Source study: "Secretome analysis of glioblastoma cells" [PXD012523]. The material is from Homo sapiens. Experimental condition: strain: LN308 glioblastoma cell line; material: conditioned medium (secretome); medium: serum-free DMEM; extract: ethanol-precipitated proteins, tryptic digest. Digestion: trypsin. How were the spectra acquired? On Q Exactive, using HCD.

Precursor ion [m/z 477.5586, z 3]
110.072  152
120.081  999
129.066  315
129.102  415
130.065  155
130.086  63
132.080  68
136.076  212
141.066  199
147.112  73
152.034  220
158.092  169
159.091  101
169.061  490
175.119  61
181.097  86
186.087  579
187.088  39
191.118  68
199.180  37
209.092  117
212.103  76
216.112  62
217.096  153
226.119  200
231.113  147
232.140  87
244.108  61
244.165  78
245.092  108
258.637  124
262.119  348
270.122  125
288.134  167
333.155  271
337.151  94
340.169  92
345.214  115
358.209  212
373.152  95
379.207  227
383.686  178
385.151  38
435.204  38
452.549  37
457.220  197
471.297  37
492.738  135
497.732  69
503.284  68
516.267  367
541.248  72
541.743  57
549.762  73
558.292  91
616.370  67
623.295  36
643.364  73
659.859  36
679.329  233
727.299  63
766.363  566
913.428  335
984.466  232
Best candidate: GQFNAFSYH(+57.02)FR, probability 30%
Observed mass: 1429.654 Da
What each peak is:
imm F 120.081
b2 186.087
y5 766.363
b2-NH3 169.061
y3 516.267
int. FN 262.119
y6 913.428
b3 333.155
y4 679.329
y7 984.466
imm Y 136.076
y6++ 457.220
y5++ 383.686
a2 158.092
imm H 110.072
y7++ 492.738
y3++ 258.637
y4++ 340.169
y8++ 549.762
y8-NH3++ 541.248
y1 175.119
b2 M+1 187.088
y9++ 623.295